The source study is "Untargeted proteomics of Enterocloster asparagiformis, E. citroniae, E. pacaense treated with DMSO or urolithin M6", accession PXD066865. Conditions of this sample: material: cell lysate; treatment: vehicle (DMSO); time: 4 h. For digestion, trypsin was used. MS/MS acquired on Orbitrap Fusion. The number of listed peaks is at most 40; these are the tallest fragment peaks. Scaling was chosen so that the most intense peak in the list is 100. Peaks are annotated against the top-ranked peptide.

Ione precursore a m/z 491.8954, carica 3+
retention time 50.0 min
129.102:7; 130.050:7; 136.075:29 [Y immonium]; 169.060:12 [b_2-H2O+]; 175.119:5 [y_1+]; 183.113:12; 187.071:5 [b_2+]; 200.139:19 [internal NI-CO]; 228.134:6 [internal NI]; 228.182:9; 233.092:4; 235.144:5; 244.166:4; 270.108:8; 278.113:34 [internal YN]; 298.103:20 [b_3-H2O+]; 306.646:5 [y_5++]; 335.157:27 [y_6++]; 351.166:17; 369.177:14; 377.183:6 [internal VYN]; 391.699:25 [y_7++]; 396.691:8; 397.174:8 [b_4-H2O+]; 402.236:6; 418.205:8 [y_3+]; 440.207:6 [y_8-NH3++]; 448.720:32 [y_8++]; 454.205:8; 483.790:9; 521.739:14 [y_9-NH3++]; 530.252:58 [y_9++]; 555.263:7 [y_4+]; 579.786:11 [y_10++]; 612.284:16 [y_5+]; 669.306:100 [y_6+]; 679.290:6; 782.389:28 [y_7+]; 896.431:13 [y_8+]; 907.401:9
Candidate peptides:
- EGEVYNIGGHNER | 99%
PTMs: none | Calculated mass: 1472.6644 Da | Precursor mass error: -0.0 ppm | Cleavages seen: 10 of 12 | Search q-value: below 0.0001 | Stretches of unproven order: E1-G2, N11-E12